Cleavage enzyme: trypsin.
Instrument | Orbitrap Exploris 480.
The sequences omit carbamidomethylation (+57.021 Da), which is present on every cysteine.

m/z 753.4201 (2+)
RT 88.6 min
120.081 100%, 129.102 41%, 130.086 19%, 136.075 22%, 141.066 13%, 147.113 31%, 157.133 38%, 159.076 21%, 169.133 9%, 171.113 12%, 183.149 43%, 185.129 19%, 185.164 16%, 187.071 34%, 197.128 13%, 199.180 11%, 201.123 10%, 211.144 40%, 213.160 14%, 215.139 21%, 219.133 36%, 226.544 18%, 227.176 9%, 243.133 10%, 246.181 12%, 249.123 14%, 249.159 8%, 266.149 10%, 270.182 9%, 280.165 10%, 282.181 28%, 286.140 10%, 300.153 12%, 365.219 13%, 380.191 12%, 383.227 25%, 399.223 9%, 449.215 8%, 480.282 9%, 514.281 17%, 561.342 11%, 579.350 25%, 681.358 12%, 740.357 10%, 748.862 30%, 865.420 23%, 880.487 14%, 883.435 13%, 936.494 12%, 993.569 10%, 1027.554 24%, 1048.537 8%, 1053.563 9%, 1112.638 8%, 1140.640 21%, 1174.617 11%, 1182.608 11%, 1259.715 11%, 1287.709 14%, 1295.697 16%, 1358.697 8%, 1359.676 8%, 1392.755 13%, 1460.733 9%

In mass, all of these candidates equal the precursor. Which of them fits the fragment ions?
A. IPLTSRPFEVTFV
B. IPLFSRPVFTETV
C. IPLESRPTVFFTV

IPLESRPTVFFTV, choice C.

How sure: confident, 99%
Fragment matches:
  120.081 imm F
  183.149 a2
  201.123 y2-H2O
  211.144 b2
  219.133 y2
  993.569 b9
  1053.563 y9
  1112.638 a10
  1140.640 b10
  1182.608 y10
  1259.715 a11
  1287.709 b11
  1295.697 y11
  1392.755 y12